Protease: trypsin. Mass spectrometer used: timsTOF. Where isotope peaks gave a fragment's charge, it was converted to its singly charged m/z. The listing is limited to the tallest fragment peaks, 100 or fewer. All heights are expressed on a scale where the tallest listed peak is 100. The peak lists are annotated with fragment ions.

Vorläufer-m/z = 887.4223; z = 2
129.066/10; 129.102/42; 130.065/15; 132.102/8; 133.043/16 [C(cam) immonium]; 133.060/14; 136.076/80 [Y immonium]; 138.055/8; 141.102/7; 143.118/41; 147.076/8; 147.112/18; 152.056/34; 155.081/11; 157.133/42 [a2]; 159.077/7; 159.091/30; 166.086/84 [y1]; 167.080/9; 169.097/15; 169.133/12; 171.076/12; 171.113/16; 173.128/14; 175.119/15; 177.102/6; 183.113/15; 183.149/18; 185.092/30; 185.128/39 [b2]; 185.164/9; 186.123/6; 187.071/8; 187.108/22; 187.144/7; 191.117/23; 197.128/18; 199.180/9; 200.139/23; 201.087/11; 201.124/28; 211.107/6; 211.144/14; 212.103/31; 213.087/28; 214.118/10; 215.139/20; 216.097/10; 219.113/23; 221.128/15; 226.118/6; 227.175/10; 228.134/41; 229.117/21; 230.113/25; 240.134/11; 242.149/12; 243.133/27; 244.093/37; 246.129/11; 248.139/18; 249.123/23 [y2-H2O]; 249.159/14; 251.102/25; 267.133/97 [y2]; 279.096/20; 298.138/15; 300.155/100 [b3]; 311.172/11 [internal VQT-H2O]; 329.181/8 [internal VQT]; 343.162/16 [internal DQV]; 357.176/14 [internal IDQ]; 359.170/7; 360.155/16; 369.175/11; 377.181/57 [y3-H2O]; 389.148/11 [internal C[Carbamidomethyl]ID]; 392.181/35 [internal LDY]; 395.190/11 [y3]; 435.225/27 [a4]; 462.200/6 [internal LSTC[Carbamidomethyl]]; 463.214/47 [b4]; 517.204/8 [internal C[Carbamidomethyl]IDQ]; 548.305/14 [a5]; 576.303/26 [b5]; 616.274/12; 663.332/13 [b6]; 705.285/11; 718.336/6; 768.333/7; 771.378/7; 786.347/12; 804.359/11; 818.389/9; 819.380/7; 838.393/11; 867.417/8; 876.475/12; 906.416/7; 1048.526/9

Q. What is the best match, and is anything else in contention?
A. ALDYLSTC[Carbamidomethyl]IDQVQTF
Est. probability: 99%

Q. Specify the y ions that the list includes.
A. y1, y2 and y3.

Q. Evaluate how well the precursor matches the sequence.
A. Since the calculated m/z is 887.4218, the error works out to +0.5 ppm.

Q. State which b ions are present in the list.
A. b2, b3, b4, b5 and b6.

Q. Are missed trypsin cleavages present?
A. None.